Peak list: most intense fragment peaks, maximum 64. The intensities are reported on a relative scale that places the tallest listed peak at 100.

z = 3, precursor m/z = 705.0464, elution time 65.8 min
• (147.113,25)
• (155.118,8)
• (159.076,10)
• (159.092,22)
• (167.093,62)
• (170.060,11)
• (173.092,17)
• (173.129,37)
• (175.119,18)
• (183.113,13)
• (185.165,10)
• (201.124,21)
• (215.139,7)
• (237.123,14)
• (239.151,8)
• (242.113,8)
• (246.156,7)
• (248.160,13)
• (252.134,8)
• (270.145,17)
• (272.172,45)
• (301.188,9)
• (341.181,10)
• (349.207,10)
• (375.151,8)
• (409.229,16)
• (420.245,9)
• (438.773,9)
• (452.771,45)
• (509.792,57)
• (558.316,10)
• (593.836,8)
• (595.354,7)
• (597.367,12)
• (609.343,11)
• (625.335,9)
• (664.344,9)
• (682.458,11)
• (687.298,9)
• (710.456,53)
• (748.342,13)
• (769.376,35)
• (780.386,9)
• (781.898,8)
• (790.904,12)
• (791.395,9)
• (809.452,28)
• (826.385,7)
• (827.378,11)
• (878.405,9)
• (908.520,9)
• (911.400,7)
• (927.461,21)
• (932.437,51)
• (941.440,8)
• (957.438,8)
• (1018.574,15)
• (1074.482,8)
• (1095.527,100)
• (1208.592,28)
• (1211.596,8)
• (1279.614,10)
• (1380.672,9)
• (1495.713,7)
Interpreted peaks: 147.11 y_1 | 248.16 y_2 | 349.21 y_3 | 420.25 y_4 | 780.39 y_7 | 927.46 y_8 | 597.37 b_5 | 710.46 b_6 | 452.77 b_7²⁺ | 1018.57 b_8 | 509.79 b_8²⁺ | 558.32 b_9²⁺ | 593.84 b_10²⁺ | 790.90 b_13²⁺ | 239.15 b_2-NH3 | 781.90 b_13-H2O²⁺ | 682.46 a_6
What it could be: {"VRVELLH(cam)NPAFC(cam)SLATTK": 0.90}
Calculated mass: 2112.1150 Da; Precursor mass error: +1.1 ppm; Intensity explained: 29%; Bonds covered: 12 of 17; From protein: Complement C3 (C3, P01024); Residues: 862-879; Species: Homo sapiens; Neutral mass: 2112.117 Da; Order not shown by the fragments: V1-L5, C12-S13

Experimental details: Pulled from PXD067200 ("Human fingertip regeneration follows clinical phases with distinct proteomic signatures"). The sample derives from Homo sapiens. Conditions of this sample: material: wound fluid; clinical group: fingertip amputation wound; treatment: silicone finger cap. enzyme=trypsin. The mass spectrometer used for acquisition was Q Exactive HF.